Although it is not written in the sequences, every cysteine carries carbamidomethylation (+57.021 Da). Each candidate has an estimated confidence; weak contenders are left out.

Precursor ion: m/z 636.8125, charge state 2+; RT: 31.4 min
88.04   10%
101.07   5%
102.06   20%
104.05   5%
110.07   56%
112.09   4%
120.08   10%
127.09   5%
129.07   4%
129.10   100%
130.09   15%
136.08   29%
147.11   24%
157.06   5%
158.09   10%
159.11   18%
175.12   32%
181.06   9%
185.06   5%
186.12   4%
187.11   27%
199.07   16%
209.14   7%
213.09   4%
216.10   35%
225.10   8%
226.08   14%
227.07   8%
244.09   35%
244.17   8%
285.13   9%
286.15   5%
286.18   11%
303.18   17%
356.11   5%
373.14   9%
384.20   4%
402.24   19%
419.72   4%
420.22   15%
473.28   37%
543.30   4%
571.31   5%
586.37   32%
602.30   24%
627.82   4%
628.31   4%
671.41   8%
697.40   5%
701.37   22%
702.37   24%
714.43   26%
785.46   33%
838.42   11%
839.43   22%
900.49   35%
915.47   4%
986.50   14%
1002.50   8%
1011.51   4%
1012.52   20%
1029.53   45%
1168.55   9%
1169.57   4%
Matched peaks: 175.12 = y1 | 303.18 = y2 | 402.24 = y3 | 473.28 = y4 | 586.37 = y5 | 714.43 = y6 | 785.46 = y7 | 900.49 = y8 | 1029.53 = y9 | 244.09 = b2 | 373.14 = b3 | 158.09 = y1-NH3 | 697.40 = y6-NH3 | 1011.51 = y9-H2O | 226.08 = b2-H2O | 227.07 = b2-NH3 | 356.11 = b3-NH3 | 216.10 = a2 | 88.04 = imm. D | 101.07 = imm. Q | 102.06 = imm. E | 112.09 = imm. R-NH3
Match: NEEDAQLAVQR
Confidence in the match: 99%
Modifications: none
Molecular formula: C51H85N17O21
Precursor error: -0.1 ppm
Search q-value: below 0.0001
Protein match: RRM domain-containing protein (DPMN_109978, A0A9D4KC28)
Position in protein: 449-459
Organism: Dreissena polymorpha
Neutral mass: 1271.610 Da
Order taken from the database: N1-E2
Apparently also in the isolation window: SVVFHVANGGAGR, 2+, precursor 635.84. Ions: 187.11 = b2 | 286.18 = b3 | 602.30 = y7 | 701.37 = y8 | 838.42 = y9

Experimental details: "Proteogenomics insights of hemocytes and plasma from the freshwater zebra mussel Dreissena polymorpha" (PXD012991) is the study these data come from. The biological source of the sample is Dreissena polymorpha. The proteins had been digested by trypsin. Instrument used: Q Exactive.